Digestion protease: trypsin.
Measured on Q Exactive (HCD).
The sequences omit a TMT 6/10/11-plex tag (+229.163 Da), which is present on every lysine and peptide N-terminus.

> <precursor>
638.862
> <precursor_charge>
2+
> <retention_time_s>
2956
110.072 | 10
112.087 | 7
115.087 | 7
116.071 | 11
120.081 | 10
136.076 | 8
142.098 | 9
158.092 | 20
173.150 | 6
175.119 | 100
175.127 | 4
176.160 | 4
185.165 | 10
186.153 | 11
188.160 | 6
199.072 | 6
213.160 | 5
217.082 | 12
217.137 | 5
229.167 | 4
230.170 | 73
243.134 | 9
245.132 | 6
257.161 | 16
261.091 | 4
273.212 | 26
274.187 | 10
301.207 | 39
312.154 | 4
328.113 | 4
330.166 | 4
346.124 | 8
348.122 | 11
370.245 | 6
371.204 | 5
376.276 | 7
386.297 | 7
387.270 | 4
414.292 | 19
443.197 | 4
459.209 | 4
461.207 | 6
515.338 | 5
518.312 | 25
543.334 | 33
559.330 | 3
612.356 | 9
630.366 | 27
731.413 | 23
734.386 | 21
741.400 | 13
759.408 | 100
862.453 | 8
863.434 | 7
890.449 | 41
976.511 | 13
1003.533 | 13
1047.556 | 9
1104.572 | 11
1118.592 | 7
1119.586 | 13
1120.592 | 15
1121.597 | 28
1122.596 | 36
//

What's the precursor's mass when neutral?
In daltons, 1275.709, from (m/z − 1.00728) × 2.

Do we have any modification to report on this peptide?
Nope.

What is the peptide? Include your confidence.
ALESEMLVR
Reliability: 0.99

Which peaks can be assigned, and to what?
112.087: imm R-NH3
158.092: y1-NH3
175.119: y1
185.165: LV-CO internal
199.072: ES-H2O internal
213.160: LV internal
217.082: ES internal
217.137: ML-CO internal
230.170: intact tag
243.134: LE internal
245.132: ML internal
257.161: y2-NH3
261.091: EM internal
273.212: a1
274.187: y2
301.207: b1
312.154: LES-H2O internal
328.113: ESE-H2O internal
330.166: LES internal
346.124: ESE internal
348.122: SEM internal
370.245: y3-NH3
386.297: a2
387.270: y3
414.292: b2
459.209: LESE internal
461.207: SEML internal
515.338: a3
518.312: y4
543.334: b3
612.356: b4-H2O
630.366: b4
731.413: a5
734.386: y6
741.400: b5-H2O
759.408: b5
862.453: a6
863.434: y7
890.449: b6
976.511: y8
1003.533: b7